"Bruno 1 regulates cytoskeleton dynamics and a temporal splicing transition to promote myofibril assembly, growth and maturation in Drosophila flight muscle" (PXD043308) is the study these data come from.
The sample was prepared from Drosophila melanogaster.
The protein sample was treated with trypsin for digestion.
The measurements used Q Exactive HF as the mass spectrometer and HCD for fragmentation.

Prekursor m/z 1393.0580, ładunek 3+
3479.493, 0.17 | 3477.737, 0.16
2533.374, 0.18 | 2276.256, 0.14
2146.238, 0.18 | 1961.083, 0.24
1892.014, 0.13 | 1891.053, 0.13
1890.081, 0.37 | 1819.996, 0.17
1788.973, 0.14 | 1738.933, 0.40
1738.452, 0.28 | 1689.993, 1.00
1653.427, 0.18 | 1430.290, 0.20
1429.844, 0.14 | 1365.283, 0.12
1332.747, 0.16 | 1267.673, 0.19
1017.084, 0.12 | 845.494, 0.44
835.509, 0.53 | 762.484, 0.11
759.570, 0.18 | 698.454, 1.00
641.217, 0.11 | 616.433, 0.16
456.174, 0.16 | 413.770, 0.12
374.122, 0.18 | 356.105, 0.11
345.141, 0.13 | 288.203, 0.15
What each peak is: 288.203 is y2 +IR | 698.454 is y6 | 835.509 is y7 +H | 1689.993 is y14 | 845.494 is y14++ | 1890.081 is y16 +AE | 1961.083 is y17 +A | 2276.256 is y20 +MLA | 2533.374 is y23 +AGE | 1738.452 is y33++ | 345.141 is b3 +TQD | 456.174 is b4-H2O | 374.122 is internal DEE
Best match: TQDEEVGDGTTSVIVLAGEMLAAAEPFLQQQIHPTVIIR
ID confidence: very likely
Modifications: none; Intensity explained: 59%; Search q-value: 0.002; Source protein: T-complex protein 1 subunit gamma (CCT3, P48605); Residues: 87-125; Protein's organism: Drosophila melanogaster; Measured neutral mass: 4176.152 Da; Stretches of unproven order: T1-D3, E4-V6, G7-L16, A17-E19, M20-A22, A24-E25, P26-I32, P34-I37, I38-R39